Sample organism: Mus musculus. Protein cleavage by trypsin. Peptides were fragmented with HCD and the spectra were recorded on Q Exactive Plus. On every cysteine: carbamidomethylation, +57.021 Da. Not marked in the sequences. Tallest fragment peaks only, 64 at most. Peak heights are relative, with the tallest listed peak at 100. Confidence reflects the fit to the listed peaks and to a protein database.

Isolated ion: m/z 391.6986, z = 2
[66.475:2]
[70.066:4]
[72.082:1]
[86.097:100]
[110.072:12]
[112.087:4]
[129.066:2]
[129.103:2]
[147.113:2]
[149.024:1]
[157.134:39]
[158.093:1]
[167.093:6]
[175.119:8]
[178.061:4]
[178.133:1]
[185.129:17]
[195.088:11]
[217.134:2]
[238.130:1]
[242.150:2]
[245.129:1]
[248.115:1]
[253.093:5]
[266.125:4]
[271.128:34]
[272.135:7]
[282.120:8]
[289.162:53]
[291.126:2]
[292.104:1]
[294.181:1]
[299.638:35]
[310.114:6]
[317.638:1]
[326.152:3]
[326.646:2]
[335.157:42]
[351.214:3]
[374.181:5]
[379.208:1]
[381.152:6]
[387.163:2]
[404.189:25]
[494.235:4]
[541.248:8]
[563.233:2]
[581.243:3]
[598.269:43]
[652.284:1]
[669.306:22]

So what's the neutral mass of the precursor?
Result 781.383 Da; calc: (m/z − 1.00728) × 2.

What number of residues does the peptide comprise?
Residues: 7.

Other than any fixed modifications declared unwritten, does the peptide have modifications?
The answer is no.

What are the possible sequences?
- HGADINR, 98%

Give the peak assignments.
86.097: imm(L/I)
110.072: imm(H)
112.087: imm(R-NH3)
158.093: y1-NH3+
167.093: a2+
175.119: y1+
195.088: b2+
238.130: a3+
248.115: b3-H2O+
266.125: b3+
272.135: y2-NH3+
289.162: y2+
381.152: b4+
494.235: b5+

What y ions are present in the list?
y1 and y2.

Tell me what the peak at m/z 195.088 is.
That's b2+ at m/z 195.088, in other words the first 2 residues (HG), charge 1+.

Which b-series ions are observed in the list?
b2, b3, b4 and b5.